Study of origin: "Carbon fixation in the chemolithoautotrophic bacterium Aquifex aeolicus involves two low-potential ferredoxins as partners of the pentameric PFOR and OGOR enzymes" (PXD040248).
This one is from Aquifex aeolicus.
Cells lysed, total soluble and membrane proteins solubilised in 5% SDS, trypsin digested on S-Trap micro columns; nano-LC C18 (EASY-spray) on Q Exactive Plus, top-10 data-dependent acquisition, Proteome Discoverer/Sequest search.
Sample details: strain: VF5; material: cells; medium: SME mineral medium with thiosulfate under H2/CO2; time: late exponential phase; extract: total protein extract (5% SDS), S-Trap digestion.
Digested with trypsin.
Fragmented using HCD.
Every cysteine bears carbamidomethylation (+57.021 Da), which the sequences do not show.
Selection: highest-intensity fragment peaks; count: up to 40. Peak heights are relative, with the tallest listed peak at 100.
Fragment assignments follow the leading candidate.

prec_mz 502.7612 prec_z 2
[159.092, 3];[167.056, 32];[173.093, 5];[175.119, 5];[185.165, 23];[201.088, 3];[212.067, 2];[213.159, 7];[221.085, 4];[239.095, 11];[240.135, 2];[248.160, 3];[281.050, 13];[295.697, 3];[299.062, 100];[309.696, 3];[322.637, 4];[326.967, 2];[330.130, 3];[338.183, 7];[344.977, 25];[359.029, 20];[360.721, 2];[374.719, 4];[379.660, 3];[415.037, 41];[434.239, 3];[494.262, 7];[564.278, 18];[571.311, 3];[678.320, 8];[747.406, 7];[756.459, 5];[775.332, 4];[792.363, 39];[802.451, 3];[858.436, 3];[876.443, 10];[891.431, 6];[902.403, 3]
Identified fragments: 175.119 (y1); 185.165 (a2); 213.159 (b2); 338.183 (y2); 564.278 (y4); 678.320 (y5); 775.332 (y6-NH3); 792.363 (y6); 891.431 (y7)
Candidate: LVNNPEYR
Probability correct: 99%
Runners-up: -
Mods: none; Molecular formula: C44H69N13O14; Theoretical neutral mass: 1003.5087 Da; Protein match: Tetratricopeptide repeat protein (aq_1989, O67796); Location: 630-637
Likely co-fragmented peptide: KEEALWTK (2+, m/z 502.77): 248.160 (y2); 434.239 (y3); 571.311 (b5); 747.406 (y6); 858.436 (b7); 876.443 (y7)